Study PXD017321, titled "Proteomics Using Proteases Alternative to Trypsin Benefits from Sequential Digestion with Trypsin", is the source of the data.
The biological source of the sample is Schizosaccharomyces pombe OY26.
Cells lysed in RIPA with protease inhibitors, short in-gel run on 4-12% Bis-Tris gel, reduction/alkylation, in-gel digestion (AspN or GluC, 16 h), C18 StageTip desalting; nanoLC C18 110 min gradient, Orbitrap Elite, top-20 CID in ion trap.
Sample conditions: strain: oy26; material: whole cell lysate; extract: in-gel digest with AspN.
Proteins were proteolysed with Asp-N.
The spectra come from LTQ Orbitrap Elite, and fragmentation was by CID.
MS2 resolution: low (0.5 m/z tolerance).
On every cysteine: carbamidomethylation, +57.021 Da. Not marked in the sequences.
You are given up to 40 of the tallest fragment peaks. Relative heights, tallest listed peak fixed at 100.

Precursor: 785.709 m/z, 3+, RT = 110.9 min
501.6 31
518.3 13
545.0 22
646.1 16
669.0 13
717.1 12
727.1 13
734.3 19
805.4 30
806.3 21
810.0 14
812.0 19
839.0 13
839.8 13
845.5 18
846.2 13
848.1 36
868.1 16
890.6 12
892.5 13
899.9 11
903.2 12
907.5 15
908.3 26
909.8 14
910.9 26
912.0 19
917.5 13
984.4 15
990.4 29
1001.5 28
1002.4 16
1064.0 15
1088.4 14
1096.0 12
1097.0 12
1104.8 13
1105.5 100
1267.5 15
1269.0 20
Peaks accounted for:
501.6	y9^2
518.3	y4
545.0	y10^2
669.0	b12-H2O^2
734.3	y6
805.4	y7
984.4	y9-NH3
990.4	y18^2
1001.5	y9
1002.4	y9 iso1
1064.0	y19^2
1088.4	y10
1096.0	b20-H2O^2
1267.5	b11
Peptide matches:
1. DNFGVDYIELTSPVASEQSRQ: 90%
Elemental formula: C101H155N27O38 | Calculated monoisotopic mass: 2354.1026 Da | Matched intensity: 35% | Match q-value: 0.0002 | From protein: Homocitrate synthase, mitochondrial (lys4, Q9Y823) | Protein's organism: Schizosaccharomyces pombe | Precursor neutral mass: 2354.105 Da